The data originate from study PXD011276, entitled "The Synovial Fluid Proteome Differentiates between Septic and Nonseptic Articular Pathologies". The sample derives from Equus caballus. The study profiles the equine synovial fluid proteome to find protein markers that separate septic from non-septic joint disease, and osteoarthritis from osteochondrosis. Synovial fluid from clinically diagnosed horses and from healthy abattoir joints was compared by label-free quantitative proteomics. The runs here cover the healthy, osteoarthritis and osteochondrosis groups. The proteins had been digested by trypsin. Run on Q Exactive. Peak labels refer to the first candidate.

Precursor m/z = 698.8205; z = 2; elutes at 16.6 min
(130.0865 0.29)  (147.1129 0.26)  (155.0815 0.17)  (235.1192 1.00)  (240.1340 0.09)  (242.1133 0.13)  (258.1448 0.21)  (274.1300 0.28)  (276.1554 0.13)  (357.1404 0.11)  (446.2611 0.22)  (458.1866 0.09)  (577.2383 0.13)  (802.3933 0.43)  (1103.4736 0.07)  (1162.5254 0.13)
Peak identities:
- 130.09: y_1-NH3
- 147.11: y_1
- 155.08: int(PG)
- 235.12: b_2
- 242.11: int(PGS)
- 258.14: y_2-H2O
- 274.13: b_3-H2O
- 276.16: y_2
- 357.14: int(PGSD)
- 446.26: y_4
- 458.19: int(PGSSE)
- 577.24: b_6-H2O
- 802.39: y_8
- 1103.47: b_12-H2O
- 1162.53: y_12
Best candidate: HPGSSEPGSDGLQ(+0.98)K
Estimated probability: 0.90
Close rivals: -
Monoisotopic mass: 1395.6266 Da
Share of listed intensity explained: 98%
Stretches of unproven order: H1-P2, G3-E6, P7-D10, G11-L12